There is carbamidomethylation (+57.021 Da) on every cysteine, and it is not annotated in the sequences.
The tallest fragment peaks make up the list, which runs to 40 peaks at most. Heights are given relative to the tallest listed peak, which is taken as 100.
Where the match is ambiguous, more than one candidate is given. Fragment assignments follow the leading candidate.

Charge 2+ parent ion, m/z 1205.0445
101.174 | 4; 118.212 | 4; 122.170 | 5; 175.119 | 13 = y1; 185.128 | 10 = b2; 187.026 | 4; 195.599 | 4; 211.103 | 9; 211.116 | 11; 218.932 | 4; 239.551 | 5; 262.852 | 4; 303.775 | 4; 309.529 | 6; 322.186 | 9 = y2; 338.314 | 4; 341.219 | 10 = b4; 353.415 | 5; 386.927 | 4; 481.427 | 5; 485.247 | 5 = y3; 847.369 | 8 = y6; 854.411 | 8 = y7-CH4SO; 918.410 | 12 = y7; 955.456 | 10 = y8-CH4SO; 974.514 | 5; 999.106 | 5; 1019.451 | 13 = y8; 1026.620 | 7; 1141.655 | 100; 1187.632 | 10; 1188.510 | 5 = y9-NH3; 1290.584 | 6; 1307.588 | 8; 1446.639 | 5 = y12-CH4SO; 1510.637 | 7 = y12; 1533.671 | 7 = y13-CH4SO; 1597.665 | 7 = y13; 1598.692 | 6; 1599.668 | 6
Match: IAVGIDNESGM[Oxidation]TWTAM[Oxidation]NTYFR, probability 0.99
PTMs: oxidation on M11 and oxidation on M16
Molecular formula: C104H157N27O35S2
Matched intensity: 35%
Source protein: Cytolysin tenebrosin-B (P30834)
Location: 68-88
Residues the ladder does not order: I1-A2, V3-G4, I5-E8, G10-W13, M16-T18

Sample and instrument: Sample from Actinia fragacea. Sample conditions: material: nematocysts; extract: SDT buffer protein extract, trypsin digest. Enzyme: trypsin. What were the spectra measured on? Q Exactive HF.